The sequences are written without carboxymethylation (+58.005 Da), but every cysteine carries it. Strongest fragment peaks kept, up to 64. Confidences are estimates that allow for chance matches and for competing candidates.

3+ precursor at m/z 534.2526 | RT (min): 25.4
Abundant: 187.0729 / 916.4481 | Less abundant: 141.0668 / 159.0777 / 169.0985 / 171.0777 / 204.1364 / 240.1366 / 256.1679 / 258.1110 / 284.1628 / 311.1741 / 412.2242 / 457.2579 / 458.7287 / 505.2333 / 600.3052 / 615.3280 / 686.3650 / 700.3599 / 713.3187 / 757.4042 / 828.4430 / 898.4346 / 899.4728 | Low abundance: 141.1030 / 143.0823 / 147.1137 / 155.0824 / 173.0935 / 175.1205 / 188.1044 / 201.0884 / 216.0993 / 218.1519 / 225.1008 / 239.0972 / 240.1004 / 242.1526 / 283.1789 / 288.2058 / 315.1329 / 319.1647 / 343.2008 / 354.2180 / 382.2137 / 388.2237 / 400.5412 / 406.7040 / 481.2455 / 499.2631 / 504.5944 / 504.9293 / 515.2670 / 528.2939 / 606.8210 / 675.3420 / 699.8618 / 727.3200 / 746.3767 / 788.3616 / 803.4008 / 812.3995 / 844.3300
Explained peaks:
mz,ion
143.0823,int P(ox)G-CO
147.1137,y1
159.0777,a2
171.0777,int P(ox)G
173.0935,int EA-CO
187.0729,b2
201.0884,int EA
204.1364,y2
216.0993,int AGS
240.1004,b3-H2O
242.1526,int P(ox)K
258.1110,b3
284.1628,int P(ox)GI
315.1329,b4
319.1647,y3
412.2242,int P(ox)GP(ox)K
458.7287,y9++
505.2333,y5
515.2670,y10++
600.3052,y12++
746.3767,y7
803.4008,y8
898.4346,y9-H2O
916.4481,y9
Interpretation: GEAGSP(ox)GIP(ox)GP(ox)KGEDGK
Chance of being right: 75%
Alternatives: anything else [25%]

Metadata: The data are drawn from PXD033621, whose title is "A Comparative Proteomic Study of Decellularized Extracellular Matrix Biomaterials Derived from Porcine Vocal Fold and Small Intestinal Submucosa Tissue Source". The sample derives from Sus scrofa. Experimental condition: material: small intestinal submucosa; treatment: decellularized (commercial). Protease for the digest: trypsin. Analysis was carried out on Orbitrap Fusion.